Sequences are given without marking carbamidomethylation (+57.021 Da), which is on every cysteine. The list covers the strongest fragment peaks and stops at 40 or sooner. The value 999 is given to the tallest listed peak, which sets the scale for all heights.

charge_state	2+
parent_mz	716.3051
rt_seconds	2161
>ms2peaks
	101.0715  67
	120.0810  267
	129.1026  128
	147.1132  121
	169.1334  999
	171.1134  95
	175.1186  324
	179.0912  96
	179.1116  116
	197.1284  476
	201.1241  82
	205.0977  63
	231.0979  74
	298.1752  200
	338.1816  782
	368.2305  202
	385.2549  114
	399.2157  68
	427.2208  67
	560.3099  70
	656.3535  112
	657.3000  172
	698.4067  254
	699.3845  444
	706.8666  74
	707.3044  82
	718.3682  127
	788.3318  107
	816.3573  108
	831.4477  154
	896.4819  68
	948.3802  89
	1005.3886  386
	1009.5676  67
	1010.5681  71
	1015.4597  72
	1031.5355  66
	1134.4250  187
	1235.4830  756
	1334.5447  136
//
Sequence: PVTEGCMGFDYR, 99%
Modifications: only the fixed ones
Molecular formula: C61H90N16O20S2
Theoretical neutral mass: 1430.5959 Da
Error: -0.2 ppm
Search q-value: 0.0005
Protein: 1,4-alpha-glucan branching enzyme (PSYICH_LOCUS12677, A0A9P0GJT3)
Residues: 417-428
Species: Psylliodes chrysocephalus
Precursor neutral mass: 1430.596 Da
Order taken from the database: G8-D10
Fragment assignments: 175.1186 = y1 +R; 338.1816 = y2 +Y; 657.3000 = y5 +GFD; 788.3318 = y6 +M; 948.3802 = y7 +C; 1005.3886 = y8 +G; 1134.4250 = y9 +E; 1235.4830 = y10 +T; 1334.5447 = y11 +V; 197.1284 = b2 +PV; 298.1752 = b3 +T; 427.2208 = b4 +E; 169.1334 = a2; 707.3044 = parent-H2O^2; 201.1241 = internal VT; 205.0977 = internal GF; 231.0979 = internal TE; 120.0810 = F immonium

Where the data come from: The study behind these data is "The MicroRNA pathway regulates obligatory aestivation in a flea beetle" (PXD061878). Source organism: Psylliodes chrysocephalus. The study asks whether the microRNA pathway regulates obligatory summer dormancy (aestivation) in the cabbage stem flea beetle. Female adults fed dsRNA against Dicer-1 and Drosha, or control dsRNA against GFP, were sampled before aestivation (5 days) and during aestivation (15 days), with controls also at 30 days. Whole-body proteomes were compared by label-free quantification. Experimental condition: material: whole body, adult females (pool of 4). Cleaved with trypsin. The measurements used Q Exactive as the mass spectrometer and HCD for fragmentation.